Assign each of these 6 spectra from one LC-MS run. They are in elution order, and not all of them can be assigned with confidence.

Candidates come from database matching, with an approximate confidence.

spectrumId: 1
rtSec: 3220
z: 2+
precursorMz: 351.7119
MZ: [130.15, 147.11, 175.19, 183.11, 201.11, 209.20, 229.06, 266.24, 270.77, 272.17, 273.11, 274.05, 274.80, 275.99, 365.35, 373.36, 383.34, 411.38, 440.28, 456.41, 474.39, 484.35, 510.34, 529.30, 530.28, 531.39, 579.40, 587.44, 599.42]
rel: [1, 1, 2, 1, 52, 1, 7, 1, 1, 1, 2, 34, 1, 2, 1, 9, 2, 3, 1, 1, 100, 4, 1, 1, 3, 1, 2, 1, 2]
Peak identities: a(3) (201.11); b(3) (229.06); y(4) (474.39)
Assignment: NGGLITK, probability 65%
Observed mass: 701.409 Da

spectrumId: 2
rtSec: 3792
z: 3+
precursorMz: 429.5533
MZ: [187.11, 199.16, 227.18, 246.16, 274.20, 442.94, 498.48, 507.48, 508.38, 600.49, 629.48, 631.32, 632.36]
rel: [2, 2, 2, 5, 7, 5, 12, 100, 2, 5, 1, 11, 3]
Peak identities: a(2) (246.16); b(2) (274.20); y(7) 2+ (442.94); y(8)-H2O 2+ or b(8)-NH3 2+ (498.48); y(8) 2+ (507.48); y(9) 2+ (600.49)
Assignment: SWENELRPQK, probability 90%
Theoretical neutral mass: 1285.6415 Da
Precursor error: -2.7 ppm
Source protein: Holliday junction branch migration complex subunit RuvB (ruvB, P61529)
Organism: Bdellovibrio bacteriovorus
Observed mass: 1285.638 Da

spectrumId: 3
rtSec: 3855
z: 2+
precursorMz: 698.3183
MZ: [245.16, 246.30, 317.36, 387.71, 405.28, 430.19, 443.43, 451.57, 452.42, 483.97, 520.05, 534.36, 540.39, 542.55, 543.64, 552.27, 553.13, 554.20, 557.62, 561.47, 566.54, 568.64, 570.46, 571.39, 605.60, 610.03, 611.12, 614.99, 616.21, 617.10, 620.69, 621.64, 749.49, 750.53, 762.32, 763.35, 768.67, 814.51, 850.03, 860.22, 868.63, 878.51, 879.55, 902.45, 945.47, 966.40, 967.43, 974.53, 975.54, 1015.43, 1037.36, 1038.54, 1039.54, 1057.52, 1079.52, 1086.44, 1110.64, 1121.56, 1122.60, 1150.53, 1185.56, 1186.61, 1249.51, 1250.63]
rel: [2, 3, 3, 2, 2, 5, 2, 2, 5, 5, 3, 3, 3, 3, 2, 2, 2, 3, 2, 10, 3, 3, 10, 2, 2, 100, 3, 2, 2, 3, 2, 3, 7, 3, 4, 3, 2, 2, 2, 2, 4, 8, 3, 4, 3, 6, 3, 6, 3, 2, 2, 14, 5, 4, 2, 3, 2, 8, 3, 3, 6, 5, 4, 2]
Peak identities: y(2) (246.30); y(3) (317.36); y(7) (749.49); y(7) 13C (750.53); b(6) (762.32); b(6) 13C (763.35); y(8) (878.51); y(8) 13C (879.55); b(8) (966.40); b(8) 13C (967.43); y(9) (1038.54); y(9) 13C (1039.54); b(9) (1079.52); b(10) (1150.53); y(10) (1185.56); y(10) 13C (1186.61); b(11) (1249.51); b(11) 13C (1250.63)
Assignment: IPM[Oxidation]C[Carbamidomethyl]EDGM[Oxidation]IAVK, probability 99%
Theoretical neutral mass: 1394.6244 Da
Precursor error: -1.7 ppm
Source protein: Probable transaldolase (tal, Q6MRM6)
Organism: Bdellovibrio bacteriovorus
Observed mass: 1394.622 Da

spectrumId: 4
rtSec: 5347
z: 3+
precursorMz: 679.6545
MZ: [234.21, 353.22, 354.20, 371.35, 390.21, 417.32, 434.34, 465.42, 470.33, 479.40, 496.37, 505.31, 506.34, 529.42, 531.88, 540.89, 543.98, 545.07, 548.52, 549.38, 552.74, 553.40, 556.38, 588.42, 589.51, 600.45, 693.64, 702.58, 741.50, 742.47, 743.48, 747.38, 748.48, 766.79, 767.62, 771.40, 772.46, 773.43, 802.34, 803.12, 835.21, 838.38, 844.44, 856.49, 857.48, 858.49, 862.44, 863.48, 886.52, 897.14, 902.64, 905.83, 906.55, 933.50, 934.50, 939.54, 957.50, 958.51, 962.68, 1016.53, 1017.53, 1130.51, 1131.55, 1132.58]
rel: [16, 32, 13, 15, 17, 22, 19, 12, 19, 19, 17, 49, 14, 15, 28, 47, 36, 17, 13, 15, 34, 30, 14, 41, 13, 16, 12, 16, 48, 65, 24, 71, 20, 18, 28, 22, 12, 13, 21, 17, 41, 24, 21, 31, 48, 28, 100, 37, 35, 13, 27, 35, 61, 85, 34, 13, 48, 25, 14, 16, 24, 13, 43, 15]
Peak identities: y(2) (234.21); y(4) (434.34); b(9)-H2O 2+ (470.33); b(9) 2+ (479.40); y(5) (505.31); y(5) 13C (506.34); y(10)-H2O 2+ (531.88); y(10) 2+ (540.89); b(10)-H2O 2+ (543.98); b(10) 2+ (552.74); b(11) 2+ (588.42); b(13) 2+ (702.58); y(7) (747.38); y(7) 13C (748.48); b(14) 2+ (766.79); b(7) (771.40); b(7) 13C (772.46); b(15) 2+ (802.34); b(16) 2+ (838.38); y(8)-H2O (844.44); y(8) (862.44); y(8) 13C (863.48); b(8) (886.52); b(17) 2+ (902.64); y(17) 2+ (905.83); y(9) (933.50); y(9) 13C (934.50); b(9)-H2O (939.54); b(9) (957.50); b(9) 13C (958.51); y(18) 2+ (962.68)
Assignment: LLGRDSEDAM[Oxidation]ADLEAAESK, probability 99%
Theoretical neutral mass: 2035.9368 Da
Precursor error: +2.4 ppm
Source protein: Type 2 DNA topoisomerase 6 subunit B (top6B, Q6MJB6)
Organism: Bdellovibrio bacteriovorus
Observed mass: 2035.942 Da

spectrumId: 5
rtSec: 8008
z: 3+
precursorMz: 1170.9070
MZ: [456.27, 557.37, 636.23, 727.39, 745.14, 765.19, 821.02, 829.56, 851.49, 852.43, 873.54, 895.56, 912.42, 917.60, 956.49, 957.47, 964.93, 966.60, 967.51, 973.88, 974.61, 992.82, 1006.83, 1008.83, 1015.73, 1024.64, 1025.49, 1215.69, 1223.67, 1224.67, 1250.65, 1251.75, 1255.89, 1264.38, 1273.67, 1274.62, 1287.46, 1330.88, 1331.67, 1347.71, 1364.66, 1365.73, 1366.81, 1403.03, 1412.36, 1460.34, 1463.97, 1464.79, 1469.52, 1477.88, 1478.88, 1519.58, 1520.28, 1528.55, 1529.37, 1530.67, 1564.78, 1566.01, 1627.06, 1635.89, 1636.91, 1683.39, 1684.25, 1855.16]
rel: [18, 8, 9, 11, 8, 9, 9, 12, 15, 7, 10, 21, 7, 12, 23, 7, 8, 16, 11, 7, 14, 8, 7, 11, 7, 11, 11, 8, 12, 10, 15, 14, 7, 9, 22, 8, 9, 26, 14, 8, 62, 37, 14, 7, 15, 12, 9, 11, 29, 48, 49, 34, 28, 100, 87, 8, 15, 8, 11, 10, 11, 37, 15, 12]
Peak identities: y(4) (456.27); y(5) (557.37); b(14) 2+ (829.56); y(7) (851.49); y(7) 13C (852.43); b(8) (956.49); b(8) 13C (957.47); b(17)-H2O 2+ (964.93); y(8) (966.60); y(8) 13C (967.51); b(17) 2+ (973.88); b(18)-H2O 2+ (1015.73); b(18) 2+ (1024.64); b(22) 2+ (1223.67); y(11) (1250.65); y(11) 13C (1251.75); b(24) 2+ (1330.88); y(12)-NH3 (1347.71); y(12) (1364.66); y(12) 13C (1365.73); b(25)-H2O 2+ (1403.03); b(25) 2+ (1412.36); b(26) 2+ (1477.88); b(27)-H2O 2+ or b(27)-NH3 2+ (1519.58); b(27) 2+ (1528.55); y(14) (1564.78); y(15) (1635.89); y(15) 13C (1636.91)
Assignment: RQEVQEADIM[Oxidation]EALQSMATVNNAVDYMTPVLK, probability 80% / RQEVQEADIMEALQSM[Oxidation]ATVNNAVDYMTPVLK, probability 10%
Positional isomers that this scan does not fully resolve.
Source protein: Selenide, water dikinase (selD, Q6MK42)
Organism: Bdellovibrio bacteriovorus
Observed mass: 3509.699 Da

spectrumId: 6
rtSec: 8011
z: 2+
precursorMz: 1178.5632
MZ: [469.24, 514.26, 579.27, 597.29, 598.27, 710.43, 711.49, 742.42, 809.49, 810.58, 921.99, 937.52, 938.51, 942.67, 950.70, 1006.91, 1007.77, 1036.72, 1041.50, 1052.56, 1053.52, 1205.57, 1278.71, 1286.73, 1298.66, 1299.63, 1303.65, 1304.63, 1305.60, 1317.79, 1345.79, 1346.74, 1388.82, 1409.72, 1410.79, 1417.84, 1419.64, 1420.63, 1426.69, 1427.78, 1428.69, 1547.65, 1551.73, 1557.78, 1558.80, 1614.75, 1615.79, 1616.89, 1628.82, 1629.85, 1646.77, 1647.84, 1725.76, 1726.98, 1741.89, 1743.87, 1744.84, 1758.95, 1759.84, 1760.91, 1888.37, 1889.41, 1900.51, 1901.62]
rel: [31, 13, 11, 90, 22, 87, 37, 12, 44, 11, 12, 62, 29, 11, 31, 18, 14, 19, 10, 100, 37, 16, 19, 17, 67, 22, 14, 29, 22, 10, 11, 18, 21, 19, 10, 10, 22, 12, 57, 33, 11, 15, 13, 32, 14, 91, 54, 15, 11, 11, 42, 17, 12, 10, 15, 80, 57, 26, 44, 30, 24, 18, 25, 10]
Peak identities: y(3) (469.24); b(5) (514.26); y(4)-H2O (579.27); y(4) (597.29); y(4) 13C (598.27); y(5) (710.43); y(5) 13C (711.49); b(7) (742.42); y(6) (809.49); y(6) 13C (810.58); y(15) 2+ (921.99); y(7) (937.52); y(7) 13C (938.51); y(16) 2+ (950.70); b(10)-NH3 (1041.50); y(8) (1052.56); y(8) 13C (1053.52); b(11) (1205.57); y(10) (1298.66); y(10) 13C (1299.63); b(12) (1304.63); b(12) 13C (1305.60); y(11)-NH3 (1409.72); y(11)-NH3 13C (1410.79); b(13) (1419.64); b(13) 13C (1420.63); y(11) (1426.69); y(11) 13C (1427.78); b(14) (1547.65); y(12) (1557.78); y(12) 13C (1558.80); y(13) (1614.75); y(13) 13C (1615.79); b(15)-H2O (1628.82); b(15)-H2O 13C (1629.85); b(15) (1646.77); b(15) 13C (1647.84); y(14)-H2O (1725.76); b(16)-H2O (1741.89); y(14) (1743.87); y(14) 13C (1744.84); b(16) (1759.84); b(16) 13C (1760.91)
Assignment: LDDIGVEGMQM[Oxidation]VDQVIQMYR, probability 90%
Theoretical neutral mass: 2355.0909 Da
Precursor error: +8.9 ppm
Source protein: Probable transaldolase (tal, Q6MRM6)
Organism: Bdellovibrio bacteriovorus
Observed mass: 2355.112 Da

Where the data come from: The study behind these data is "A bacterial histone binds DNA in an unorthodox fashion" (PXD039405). Sample details: organism: Bdellovibrio bacteriovorus; material: cells; extract: sucrose gradient top fraction (soluble cytosolic proteins); method: LTQ Orbitrap Velos, CID, 120 min stepped gradient. Enzyme: trypsin. Fragmentation used: CID. Fragment masses are of low resolution, good to about 0.5 m/z.